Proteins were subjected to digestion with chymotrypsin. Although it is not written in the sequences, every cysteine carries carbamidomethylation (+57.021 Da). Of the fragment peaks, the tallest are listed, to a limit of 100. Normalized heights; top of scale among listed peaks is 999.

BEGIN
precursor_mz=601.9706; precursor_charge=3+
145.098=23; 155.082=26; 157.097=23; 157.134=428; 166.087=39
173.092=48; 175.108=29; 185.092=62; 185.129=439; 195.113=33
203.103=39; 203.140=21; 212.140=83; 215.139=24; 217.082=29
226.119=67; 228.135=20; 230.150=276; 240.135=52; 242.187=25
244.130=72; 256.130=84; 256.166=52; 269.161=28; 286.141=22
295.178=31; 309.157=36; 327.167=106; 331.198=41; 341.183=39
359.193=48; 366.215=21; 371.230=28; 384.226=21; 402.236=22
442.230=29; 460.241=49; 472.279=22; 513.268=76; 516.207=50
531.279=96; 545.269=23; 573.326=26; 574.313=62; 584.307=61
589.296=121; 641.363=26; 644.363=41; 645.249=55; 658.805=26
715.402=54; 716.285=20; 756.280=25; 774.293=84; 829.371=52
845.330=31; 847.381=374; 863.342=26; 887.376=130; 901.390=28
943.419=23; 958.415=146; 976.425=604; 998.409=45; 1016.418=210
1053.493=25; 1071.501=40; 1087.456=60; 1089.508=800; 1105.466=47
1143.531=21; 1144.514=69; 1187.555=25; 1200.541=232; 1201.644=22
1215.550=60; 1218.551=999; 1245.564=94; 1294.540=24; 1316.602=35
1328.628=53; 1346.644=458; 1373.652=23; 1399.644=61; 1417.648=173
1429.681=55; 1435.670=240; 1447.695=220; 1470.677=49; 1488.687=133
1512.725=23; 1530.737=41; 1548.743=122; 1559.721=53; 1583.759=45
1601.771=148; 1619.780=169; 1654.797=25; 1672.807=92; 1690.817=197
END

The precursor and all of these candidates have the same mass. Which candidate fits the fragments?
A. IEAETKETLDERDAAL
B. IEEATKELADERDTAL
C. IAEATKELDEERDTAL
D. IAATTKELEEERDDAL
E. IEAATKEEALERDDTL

IAATTKELEEERDDAL, listed as D. Compare the matched b and y ions: 5 for A, 4 for B, 6 for C, 16 for D and 2 for E.

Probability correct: 0.99
Peak annotations:
y(10) 1218.551
y(9) 1089.508
y(8) 976.425
y(11) 1346.644
b(2) 185.129
a(2) 157.134
y(7) 847.381
internal TK 230.150
y(10)-18 1200.541
y(12) 1447.695
y(15) 1690.817
y(14) 1619.780
b(14) 1601.771
y(8)-18 958.415
y(13) 1548.743
y(5) 589.296
b(15) 1672.807
internal TK-18 212.140
internal AAT 244.130
internal AAT-18 226.119
internal TT-18 185.092
y(12)-18 1429.681
b(7) 715.402
y(11)-18 1328.628
b(3) 256.166
y(7)-18 829.371
internal ERDD 516.207
internal TTKE 460.241
internal AT 173.092
internal TKE 359.193
b(14)-18 1583.759
internal TTK 331.198
y(13)-18 1530.737
y(9)-18 1071.501
internal TT 203.103
internal TKE-18 341.183
internal TT-28 175.108
internal KEL 371.230
internal AT-18 155.082
b(15)-18 1654.797
internal AT-28 145.098
internal ATTK 402.236
internal TKEL 472.279
y(2) 203.140